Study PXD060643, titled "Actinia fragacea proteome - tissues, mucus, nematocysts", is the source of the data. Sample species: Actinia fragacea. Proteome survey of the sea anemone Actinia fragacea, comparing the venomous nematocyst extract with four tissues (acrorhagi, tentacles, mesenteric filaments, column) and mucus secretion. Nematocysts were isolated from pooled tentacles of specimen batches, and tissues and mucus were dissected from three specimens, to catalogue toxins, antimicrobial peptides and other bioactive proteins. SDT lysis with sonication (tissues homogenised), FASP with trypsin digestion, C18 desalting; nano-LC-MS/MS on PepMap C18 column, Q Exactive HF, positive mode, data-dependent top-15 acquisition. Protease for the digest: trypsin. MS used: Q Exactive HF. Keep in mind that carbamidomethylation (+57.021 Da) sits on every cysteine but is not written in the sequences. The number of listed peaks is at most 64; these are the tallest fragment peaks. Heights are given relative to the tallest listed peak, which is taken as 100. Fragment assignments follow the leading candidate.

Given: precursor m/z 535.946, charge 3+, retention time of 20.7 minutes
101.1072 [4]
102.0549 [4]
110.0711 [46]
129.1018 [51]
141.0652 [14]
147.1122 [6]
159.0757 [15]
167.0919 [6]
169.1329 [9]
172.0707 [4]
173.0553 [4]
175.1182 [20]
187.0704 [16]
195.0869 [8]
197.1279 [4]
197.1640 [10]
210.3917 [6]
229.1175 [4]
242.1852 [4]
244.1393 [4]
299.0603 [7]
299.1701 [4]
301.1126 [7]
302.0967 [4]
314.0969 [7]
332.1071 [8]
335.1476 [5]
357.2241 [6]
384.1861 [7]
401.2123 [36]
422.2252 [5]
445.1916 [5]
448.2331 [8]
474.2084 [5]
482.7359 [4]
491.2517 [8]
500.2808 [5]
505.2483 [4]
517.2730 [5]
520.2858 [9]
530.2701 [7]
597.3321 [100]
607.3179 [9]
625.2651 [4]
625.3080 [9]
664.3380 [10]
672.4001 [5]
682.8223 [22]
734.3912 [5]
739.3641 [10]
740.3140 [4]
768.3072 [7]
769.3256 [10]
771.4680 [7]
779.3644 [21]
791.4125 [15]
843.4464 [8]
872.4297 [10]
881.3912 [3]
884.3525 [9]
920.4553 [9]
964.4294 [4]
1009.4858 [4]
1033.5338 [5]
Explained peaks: 597.3321: y5, 110.0711: imm. H, 401.2123: y3, 682.8223: y12 2+, 175.1182: y1, 187.0704: int. EG, 159.0757: int. EG-CO, 791.4125: y7, 872.4297: b8, 739.3641: y13 2+, 169.1329: int. PV-CO, 625.3080: y11 2+, 920.4553: y8, 195.0869: int. GH, 332.1071: int. DSE, 384.1861: y3-NH3, 530.2701: p-NH3 3+, 314.0969: int. DSE-H2O, 167.0919: int. GH-CO, 734.3912: y6, 500.2808: y4, 517.2730: y9 2+, 445.1916: int. IDSE, 1033.5338: y9, 197.1279: int. PV, 102.0549: imm. E, 505.2483: b9 2+, 101.1072: a1, 299.1701: y5 2+, 1009.4858: b9, 229.1175: int. ID, 242.1852: b2
Candidates:
1. KIDSELEGHPVPER | 0.99
Mods: none | Formula: C69H112N20O24 | Monoisotopic mass: 1604.8158 Da | Intensity explained: 61% | Backbone bonds with an ion: 11 of 13 | Protein match: transketolase (LOC116305455, A0A6P8IW28) | Position in protein: 102-115 | Observed mass: 1604.816 Da | Residues the ladder does not order: S4-E5, P12-E13